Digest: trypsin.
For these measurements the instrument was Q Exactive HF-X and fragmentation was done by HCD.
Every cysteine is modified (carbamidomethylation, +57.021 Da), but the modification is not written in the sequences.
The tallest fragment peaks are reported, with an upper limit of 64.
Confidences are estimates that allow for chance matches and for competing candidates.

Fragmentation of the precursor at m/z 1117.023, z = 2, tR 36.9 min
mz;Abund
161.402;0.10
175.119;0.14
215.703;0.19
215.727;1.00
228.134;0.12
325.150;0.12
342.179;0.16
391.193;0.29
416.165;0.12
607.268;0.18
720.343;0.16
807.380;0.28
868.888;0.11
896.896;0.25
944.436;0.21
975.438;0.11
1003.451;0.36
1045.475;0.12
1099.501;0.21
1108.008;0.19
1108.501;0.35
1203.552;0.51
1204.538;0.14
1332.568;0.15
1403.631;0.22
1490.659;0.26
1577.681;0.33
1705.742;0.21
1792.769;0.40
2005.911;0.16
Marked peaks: 175.119 y1+, 228.134 b2+, 325.150 b4-NH3+, 342.179 b4+, 391.193 y3+, 607.268 y5+, 720.343 y6+, 807.380 y7+, 896.896 y17++, 944.436 y8+, 1003.451 y20++, 1045.475 y9+, 1108.008 precursor-H2O++, 1108.501 precursor-NH3++, 1203.552 y11+, 1332.568 y12+, 1403.631 y13+, 1490.659 y14+, 1577.681 y15+, 1705.742 y16+, 1792.769 y17+, 2005.911 y20+
Assignment: VQGGVSQSSAEGTTHSLTDSER - confident, 99%
Modifications: none
Formula: C88H145N29O39
Backbone bonds with an ion: 16 of 21
Precursor neutral mass: 2232.031 Da
Stretches of unproven order: V1-Q2, G12-T13, T18-D19, S20-E21